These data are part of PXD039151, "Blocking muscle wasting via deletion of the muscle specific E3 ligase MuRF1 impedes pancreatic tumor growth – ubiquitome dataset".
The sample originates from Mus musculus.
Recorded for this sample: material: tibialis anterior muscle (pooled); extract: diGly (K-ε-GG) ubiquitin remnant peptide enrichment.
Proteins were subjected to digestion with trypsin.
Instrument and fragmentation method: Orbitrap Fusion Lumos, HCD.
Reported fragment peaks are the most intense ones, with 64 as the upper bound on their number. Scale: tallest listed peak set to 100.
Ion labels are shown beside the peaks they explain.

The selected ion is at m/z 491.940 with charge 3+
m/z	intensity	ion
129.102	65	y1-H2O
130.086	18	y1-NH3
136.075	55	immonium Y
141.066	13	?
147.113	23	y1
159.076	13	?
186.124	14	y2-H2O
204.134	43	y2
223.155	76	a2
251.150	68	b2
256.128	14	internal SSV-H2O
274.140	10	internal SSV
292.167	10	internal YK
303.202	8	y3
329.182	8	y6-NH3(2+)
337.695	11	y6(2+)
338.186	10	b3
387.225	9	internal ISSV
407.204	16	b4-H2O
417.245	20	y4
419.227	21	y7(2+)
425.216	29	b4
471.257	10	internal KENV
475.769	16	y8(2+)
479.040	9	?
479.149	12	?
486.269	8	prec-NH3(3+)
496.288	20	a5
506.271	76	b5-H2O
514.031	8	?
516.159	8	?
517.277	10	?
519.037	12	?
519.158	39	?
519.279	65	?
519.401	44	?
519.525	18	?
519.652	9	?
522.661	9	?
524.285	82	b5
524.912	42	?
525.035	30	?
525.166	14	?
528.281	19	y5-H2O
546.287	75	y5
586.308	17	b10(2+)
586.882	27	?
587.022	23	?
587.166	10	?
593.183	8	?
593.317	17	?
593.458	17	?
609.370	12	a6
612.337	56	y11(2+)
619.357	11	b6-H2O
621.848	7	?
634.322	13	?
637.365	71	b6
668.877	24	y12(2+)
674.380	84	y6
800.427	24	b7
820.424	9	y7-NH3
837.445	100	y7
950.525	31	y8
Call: HISSVLYKENVGK (high)
Modifications: none
Chemical formula: C66H108N18O20
Theoretical neutral mass: 1472.7987 Da
Bonds covered: 12 of 12
Source protein: Nebulin (Q9JL90)
Residues: 462-474
Protein's organism: Mus musculus